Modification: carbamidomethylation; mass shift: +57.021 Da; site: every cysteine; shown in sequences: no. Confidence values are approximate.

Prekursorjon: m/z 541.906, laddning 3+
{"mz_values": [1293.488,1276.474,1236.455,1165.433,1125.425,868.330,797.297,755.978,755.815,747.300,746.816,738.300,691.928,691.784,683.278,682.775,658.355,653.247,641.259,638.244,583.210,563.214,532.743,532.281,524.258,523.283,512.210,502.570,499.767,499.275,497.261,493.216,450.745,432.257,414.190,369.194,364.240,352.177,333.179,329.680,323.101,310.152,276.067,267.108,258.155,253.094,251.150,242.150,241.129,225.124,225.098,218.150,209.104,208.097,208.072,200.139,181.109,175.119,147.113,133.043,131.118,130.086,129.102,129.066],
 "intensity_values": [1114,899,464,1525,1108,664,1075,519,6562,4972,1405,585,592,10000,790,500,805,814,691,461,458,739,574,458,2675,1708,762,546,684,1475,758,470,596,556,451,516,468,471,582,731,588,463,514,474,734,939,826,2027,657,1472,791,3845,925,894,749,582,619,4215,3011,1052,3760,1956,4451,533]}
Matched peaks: 147.113 y1 +K | 218.150 y2 +A | 333.179 y3 +D | 493.216 y4 +C | 653.247 y5 +C | 797.297 y7 +GS | 868.330 y8 +A | 1125.425 y10 +PC | 563.214 y10^2 | 641.259 y11^2 +R | 691.784 y12^2 +T | 755.815 y13^2 +Q | 242.150 b2 +LQ | 129.102 y1-18 | 130.086 y1-17 | 200.139 y2-18 | 682.775 y12-18^2 | 683.278 y12-17^2 | 746.816 y13-18^2 | 747.300 y13-17^2 | 225.124 b2-17 | 129.066 internal-AG | 258.155 internal-TR | 276.067 internal-CD | 414.190 internal-RPC | 133.043 immonium C(cam)
Sequence: LQTRPCAGSCCDAK
ID confidence: 0.99
Matched intensity: 58%
Backbone bonds with an ion: 11 of 13
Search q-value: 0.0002
Precursor neutral mass: 1622.696 Da
Order not shown by the fragments: P5-C6, G8-S9

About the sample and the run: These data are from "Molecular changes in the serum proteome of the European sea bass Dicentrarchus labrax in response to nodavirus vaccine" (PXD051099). Species of origin: Dicentrarchus labrax. Conditions of this sample: material: blood serum. Proteins were cut into peptides with trypsin. Instrument: Orbitrap Exploris 480.